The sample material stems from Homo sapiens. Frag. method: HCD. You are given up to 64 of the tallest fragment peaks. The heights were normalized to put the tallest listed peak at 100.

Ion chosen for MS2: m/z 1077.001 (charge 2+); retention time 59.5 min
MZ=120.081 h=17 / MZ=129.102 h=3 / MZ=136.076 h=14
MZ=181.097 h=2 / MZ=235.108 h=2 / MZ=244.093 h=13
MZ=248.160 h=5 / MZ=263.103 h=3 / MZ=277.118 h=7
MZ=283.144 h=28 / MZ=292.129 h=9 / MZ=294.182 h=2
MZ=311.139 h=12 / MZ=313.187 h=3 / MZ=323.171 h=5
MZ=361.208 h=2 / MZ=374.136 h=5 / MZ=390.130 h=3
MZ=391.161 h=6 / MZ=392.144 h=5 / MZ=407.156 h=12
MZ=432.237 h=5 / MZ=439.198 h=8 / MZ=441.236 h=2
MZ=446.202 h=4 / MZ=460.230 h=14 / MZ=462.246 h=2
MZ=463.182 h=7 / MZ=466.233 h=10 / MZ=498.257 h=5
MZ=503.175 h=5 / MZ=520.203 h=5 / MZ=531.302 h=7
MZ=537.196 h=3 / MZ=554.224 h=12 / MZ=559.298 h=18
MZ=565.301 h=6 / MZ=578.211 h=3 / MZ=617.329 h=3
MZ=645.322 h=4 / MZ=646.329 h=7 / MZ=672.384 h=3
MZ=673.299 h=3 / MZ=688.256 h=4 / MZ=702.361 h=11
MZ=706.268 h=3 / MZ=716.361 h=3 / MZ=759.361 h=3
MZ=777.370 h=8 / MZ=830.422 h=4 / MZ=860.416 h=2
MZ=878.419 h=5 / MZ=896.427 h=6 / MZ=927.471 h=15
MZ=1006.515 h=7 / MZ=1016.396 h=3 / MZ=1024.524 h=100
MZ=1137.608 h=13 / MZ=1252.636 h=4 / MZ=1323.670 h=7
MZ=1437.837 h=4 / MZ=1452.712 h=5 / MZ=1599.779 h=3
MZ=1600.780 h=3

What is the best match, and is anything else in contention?
FYQDFEADIPPQHVSMTK
Estimated confidence: 99%

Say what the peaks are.
120.081 -> imm. F, 129.102 -> y1-H2O, 136.076 -> imm. Y, 235.108 -> internal DF-CO, 244.093 -> internal QD, 248.160 -> y2, 263.103 -> internal DF, 277.118 -> internal FE, 283.144 -> a2, 292.129 -> internal YQ, 311.139 -> b2, 323.171 -> internal PPQ, 374.136 -> internal DFE-H2O, 391.161 -> internal QDF, 392.144 -> internal DFE, 407.156 -> internal YQD, 439.198 -> b3, 460.230 -> internal PPQH, 462.246 -> internal PQHV, 463.182 -> internal DFEA, 466.233 -> y4, 520.203 -> internal QDFE, 537.196 -> b4-NH3, 554.224 -> b4, 559.298 -> internal PPQHV, 565.301 -> y5, 646.329 -> internal PPQHVS, 702.361 -> y6, 830.422 -> y7, 927.471 -> y8, 1006.515 -> y9-H2O, 1016.396 -> b8, 1024.524 -> y9, 1137.608 -> y10, 1252.636 -> y11, 1323.670 -> y12, 1452.712 -> y13, 1599.779 -> y14, 1600.780 -> y14 13C

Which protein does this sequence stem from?
Secretory carrier-associated membrane protein 5 (SCAMP5, Q8TAC9), residues 21 to 38.